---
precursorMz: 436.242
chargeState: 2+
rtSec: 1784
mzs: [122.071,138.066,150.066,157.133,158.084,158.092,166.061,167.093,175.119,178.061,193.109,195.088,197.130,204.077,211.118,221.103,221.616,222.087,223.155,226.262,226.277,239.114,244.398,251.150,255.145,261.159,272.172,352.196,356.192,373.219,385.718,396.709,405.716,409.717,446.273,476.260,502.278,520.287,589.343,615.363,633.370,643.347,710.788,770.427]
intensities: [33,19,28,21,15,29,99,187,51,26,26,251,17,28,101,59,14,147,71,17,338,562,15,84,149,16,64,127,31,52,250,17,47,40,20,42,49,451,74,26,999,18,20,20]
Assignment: THLFTPR, probability 99%
PTMs: none; Elemental formula: C40H62N12O10; Intensity explained: 67%; Organism: Chlamydomonas reinhardtii; Observed mass: 870.469 Da; Residues whose order the peaks leave open: none
Fragment annotation: y1 at 175.119 | y2 at 272.172 | y3 at 373.219 | y4 at 520.287 | y5 at 633.370 | y6 at 770.427 | y6(2+) at 385.718 | b2 at 239.114 | b3 at 352.196 | y1-17 at 158.092 | y2-17 at 255.145 | y3-17 at 356.192 | y4-18 at 502.278 | y5-18 at 615.363 | b2-18 at 221.103 | a2 at 211.118 | internal-HL-28 at 223.155 | internal-HL at 251.150 | internal-LF at 261.159

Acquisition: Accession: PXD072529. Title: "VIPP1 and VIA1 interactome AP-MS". Species in the dataset: Synechocystis sp. PCC 6803 and Chlamydomonas reinhardtii. Experimental condition: extract: co-immunoprecipitation eluate, in-gel trypsin digest. Digest: trypsin. These are HCD spectra.